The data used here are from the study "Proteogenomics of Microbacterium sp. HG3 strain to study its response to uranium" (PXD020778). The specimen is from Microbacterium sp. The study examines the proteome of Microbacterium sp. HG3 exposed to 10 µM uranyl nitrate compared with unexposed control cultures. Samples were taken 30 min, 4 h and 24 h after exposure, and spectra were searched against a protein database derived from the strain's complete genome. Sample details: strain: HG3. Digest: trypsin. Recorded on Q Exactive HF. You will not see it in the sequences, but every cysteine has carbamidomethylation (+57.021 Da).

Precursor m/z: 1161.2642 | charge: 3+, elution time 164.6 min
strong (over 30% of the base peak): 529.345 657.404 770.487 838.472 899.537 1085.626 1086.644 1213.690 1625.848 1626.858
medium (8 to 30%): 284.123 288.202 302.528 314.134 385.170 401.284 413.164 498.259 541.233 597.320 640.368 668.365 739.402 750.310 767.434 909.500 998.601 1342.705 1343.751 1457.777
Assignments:
- 288.202: y2+ +LR
- 401.284: y3+ +L
- 529.345: y4+ +Q
- 657.404: y5+ +Q
- 770.487: y6+ +L
- 899.537: y7+ +E
- 998.601: y8+ +V
- 1085.626: y9+ +S
- 1213.690: y10+ +Q
- 1457.777: y12+ +DE
- 1625.848: y14+ +PA
- 668.365: b7+
- 767.434: b8+ +V
- 838.472: b9+ +A
- 909.500: b10+ +A
- 1626.858: b17+
- 640.368: y5-NH3+
- 284.123: DPA internal
- 314.134: PTD internal
- 385.170: PTDA internal
- 413.164: PADE internal
- 498.259: PTDAL internal
- 597.320: PTDALV internal
First choice: GLPTDALVAAVSAALEFDDPADEQSVELQQLLR (0.99)
Mods: none; Intensity explained: 86%; Measured neutral mass: 3480.771 Da